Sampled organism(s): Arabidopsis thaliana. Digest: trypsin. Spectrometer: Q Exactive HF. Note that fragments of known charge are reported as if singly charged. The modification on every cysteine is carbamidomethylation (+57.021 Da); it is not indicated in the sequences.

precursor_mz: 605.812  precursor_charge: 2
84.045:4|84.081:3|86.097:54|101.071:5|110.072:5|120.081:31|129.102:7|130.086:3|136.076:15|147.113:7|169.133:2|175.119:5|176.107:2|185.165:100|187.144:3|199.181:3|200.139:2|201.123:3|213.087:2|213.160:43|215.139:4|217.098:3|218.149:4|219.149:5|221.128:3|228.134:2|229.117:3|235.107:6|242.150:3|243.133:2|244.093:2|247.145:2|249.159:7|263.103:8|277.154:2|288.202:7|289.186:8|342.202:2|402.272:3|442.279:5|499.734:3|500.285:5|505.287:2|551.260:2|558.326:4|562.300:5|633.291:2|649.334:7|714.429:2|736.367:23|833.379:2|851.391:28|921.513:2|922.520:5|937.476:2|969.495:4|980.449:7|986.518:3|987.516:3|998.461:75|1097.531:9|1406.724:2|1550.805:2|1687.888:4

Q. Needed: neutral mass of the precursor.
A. 1209.609 Da, calculated as (m/z − 1.00728) × 2.

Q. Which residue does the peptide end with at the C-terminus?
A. That is lysine (K).

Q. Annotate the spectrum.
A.
- y1, 147.113
- y2, 218.149
- y3, 289.186
- y4, 402.272
- y5, 562.300
- y6, 649.334
- y7, 736.367
- y8, 851.391
- y9, 998.461
- y9^2+, 499.734
- y10, 1097.531
- b2, 213.160
- y1-H2O, 129.102
- y1-NH3, 130.086
- y2-H2O, 200.139
- y2-NH3, 201.123
- y8-H2O, 833.379
- y9-H2O, 980.449
- a2, 185.165
- internal VF-CO, 219.149
- internal FD-CO, 235.107
- internal VF, 247.145
- internal FD, 263.103
- immonium K-NH3, 84.081
- immonium L/I, 86.097
- immonium F, 120.081

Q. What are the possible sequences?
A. LVFDSSCIAAK [99%]

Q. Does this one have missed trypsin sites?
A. Missed cleavages: none.